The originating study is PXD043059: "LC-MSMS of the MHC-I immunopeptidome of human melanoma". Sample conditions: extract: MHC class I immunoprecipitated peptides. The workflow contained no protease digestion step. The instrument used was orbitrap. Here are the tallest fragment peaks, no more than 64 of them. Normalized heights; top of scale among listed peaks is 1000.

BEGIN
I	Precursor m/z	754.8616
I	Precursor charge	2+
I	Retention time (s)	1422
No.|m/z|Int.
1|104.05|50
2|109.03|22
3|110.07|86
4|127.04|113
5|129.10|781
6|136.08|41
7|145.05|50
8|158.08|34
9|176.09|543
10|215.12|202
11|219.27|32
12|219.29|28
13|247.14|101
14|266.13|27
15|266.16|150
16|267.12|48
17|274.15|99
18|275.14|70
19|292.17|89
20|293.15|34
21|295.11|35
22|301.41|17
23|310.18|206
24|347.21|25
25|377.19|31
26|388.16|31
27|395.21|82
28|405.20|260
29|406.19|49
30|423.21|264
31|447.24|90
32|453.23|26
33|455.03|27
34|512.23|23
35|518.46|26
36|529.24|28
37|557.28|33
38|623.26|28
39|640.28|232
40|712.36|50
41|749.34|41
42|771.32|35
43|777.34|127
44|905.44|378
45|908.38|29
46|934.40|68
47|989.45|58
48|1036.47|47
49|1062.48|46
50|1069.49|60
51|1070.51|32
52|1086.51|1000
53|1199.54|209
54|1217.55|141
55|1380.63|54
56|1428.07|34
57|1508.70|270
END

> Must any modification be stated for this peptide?
None to report.

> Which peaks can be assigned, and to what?
310.18 -> y2, 447.24 -> y3, 712.36 -> y5, 989.45 -> y7, 1086.51 -> y8, 1217.55 -> y9, 1380.63 -> y10, 292.17 -> b2, 423.21 -> b3, 1062.48 -> b8, 1199.54 -> b9, 293.15 -> y2-NH3, 1069.49 -> y8-NH3, 274.15 -> b2-H2O, 275.14 -> b2-NH3, 405.20 -> b3-H2O, 395.21 -> a3, 1508.70 -> precursor, 266.16 -> internal HK, 267.12 -> internal YM-CO, 295.11 -> internal YM, 512.23 -> internal PYNH, 640.28 -> internal PYNHQ, 777.34 -> internal PYNHQH, 104.05 -> M immonium, 110.07 -> H immonium, 136.08 -> Y immonium

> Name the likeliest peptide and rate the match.
- KYMPYNHQHKY [99%]

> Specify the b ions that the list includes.
b2, b3, b8 and b9.